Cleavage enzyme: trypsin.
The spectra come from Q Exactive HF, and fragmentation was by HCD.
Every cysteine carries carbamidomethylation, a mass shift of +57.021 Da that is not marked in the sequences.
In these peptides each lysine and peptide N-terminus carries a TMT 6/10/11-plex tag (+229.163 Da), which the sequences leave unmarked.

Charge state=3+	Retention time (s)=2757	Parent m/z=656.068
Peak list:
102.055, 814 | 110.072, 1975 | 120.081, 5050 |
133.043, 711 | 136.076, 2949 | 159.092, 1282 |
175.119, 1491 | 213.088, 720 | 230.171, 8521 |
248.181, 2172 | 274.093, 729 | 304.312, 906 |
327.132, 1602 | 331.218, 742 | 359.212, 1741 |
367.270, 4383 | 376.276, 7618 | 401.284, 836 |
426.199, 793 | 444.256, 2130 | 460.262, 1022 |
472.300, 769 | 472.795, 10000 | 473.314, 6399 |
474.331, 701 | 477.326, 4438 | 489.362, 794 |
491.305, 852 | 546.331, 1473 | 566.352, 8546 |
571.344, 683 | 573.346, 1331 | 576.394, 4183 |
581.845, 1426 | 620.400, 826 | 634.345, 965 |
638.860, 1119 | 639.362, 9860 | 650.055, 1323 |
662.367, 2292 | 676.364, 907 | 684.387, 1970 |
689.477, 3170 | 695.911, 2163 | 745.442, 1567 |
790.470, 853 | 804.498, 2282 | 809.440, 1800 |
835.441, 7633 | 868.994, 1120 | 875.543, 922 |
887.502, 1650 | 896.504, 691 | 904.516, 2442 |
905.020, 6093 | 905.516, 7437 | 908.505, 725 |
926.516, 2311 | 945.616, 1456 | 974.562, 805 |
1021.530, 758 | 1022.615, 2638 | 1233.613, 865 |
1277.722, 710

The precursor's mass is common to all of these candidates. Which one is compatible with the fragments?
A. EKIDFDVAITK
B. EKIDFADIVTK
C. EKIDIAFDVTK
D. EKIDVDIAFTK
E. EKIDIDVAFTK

B: EKIDFADIVTK. How many b and y ions match? 9 for A, 15 for B, 9 for C, 7 for D and 7 for E.

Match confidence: 0.98
Interpreted peaks: 376.28 (y1); 477.33 (y2); 576.39 (y3); 689.48 (y4); 804.50 (y5); 875.54 (y6); 1022.62 (y7); 359.21 (b1); 472.80 (b4(2+)); 546.33 (b5(2+)); 581.85 (b6(2+)); 1277.72 (b7); 639.36 (b7(2+)); 695.91 (b8(2+)); 745.44 (b9(2+)); 331.22 (a1); 650.06 (precursor-H2O(3+)); 102.06 (E immonium); 120.08 (F immonium); 230.17 (tag ion)